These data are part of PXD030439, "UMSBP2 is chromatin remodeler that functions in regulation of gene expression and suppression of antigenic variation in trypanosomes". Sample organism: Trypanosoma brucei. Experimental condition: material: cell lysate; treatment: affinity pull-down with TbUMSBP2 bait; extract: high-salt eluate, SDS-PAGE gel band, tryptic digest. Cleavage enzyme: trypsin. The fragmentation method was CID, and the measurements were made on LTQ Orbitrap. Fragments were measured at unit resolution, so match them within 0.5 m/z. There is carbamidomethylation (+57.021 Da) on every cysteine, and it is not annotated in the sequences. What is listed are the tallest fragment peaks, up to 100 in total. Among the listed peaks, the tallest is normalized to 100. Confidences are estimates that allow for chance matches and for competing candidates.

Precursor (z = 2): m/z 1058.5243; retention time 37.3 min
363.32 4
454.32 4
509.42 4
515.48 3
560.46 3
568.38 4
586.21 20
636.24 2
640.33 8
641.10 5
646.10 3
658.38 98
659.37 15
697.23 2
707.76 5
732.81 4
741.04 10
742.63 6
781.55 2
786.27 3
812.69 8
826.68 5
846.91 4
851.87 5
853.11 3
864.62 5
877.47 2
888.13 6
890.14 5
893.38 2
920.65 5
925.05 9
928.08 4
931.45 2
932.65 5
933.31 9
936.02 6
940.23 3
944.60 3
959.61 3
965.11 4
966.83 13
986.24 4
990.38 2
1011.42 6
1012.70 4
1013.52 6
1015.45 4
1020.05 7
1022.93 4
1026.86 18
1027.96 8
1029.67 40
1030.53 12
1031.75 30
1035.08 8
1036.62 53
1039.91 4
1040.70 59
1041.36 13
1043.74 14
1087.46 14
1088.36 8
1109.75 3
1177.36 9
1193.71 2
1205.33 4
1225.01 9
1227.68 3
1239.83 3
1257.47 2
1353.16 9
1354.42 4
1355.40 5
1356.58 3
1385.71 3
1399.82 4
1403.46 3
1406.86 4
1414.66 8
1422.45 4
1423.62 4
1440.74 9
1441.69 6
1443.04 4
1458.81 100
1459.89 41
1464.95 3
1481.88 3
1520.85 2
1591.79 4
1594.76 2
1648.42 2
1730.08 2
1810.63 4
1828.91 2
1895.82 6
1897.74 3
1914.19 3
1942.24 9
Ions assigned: none made
Matches: no peptide assigned